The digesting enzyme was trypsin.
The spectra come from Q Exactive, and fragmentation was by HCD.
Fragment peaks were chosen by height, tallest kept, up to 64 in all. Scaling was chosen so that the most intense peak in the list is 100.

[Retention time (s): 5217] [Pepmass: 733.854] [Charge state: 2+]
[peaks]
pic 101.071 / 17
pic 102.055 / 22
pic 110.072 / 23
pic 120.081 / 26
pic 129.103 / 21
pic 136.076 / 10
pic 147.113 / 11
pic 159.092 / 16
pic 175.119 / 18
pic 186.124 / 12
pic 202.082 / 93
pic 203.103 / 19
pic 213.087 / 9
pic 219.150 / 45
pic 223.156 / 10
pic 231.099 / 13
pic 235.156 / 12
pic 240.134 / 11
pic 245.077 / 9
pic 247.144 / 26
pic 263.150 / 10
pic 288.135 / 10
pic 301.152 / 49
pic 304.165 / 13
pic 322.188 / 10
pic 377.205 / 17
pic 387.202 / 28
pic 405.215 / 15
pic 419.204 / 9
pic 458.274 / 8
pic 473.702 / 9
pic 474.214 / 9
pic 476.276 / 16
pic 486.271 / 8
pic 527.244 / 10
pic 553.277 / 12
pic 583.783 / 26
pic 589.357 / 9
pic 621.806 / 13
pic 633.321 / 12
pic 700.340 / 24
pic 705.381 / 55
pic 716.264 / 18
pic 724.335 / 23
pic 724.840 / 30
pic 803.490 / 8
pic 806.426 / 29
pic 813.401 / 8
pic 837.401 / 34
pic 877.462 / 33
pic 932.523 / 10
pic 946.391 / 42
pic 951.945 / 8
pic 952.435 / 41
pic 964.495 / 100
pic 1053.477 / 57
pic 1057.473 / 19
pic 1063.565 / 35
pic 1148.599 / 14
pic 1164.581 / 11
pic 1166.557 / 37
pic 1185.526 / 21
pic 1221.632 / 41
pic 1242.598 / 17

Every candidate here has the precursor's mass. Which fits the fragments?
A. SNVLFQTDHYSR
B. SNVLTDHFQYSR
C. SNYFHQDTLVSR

Answer: B

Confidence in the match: 99%
Ions assigned: Q immonium = 101.071; H immonium = 110.072; F immonium = 120.081; Y immonium = 136.076; y1 = 175.119; b2 = 202.082; b3 = 301.152; y6++ = 419.204; y8++ = 527.244; y4 = 553.277; y9++ = 583.783; y10++ = 633.321; y5 = 700.340; precursor-H2O++ = 724.840; y6 = 837.401; y7 = 952.435; y8 = 1053.477; y9 = 1166.557